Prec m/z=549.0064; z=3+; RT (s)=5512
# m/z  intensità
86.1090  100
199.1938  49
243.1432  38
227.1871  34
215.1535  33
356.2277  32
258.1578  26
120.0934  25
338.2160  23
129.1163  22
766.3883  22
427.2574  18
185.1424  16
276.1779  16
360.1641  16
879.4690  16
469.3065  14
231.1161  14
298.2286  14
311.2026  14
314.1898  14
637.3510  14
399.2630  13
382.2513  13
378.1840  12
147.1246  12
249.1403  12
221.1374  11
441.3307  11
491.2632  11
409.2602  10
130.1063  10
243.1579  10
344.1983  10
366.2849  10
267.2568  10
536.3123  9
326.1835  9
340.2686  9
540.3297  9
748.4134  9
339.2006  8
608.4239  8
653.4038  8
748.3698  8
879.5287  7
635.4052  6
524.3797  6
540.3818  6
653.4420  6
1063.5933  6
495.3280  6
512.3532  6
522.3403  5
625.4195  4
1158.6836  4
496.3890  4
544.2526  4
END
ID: LLELLALLETFIEK (99%)
Molecular formula: C79H133N15O22
Theoretical neutral mass: 1643.9750 Da
Error: +13.6 ppm
Matched intensity: 19%
Bonds covered: 8 of 13
Assigned peaks:
b3-H2O+: 338.2160
b3+: 356.2277
b4+: 469.3065
y4+: 536.3123
a6+: 625.4195
b6-H2O+: 635.4052
y5+: 637.3510
b6+: 653.4420
y6-H2O+: 748.3698
y6+: 766.3883
y7+: 879.4690
y9+: 1063.5933
y10-H2O+: 1158.6836

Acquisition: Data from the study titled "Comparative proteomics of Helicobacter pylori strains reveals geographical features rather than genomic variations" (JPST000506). Recorded for this sample: organism: Helicobacter pylori. Digest: trypsin.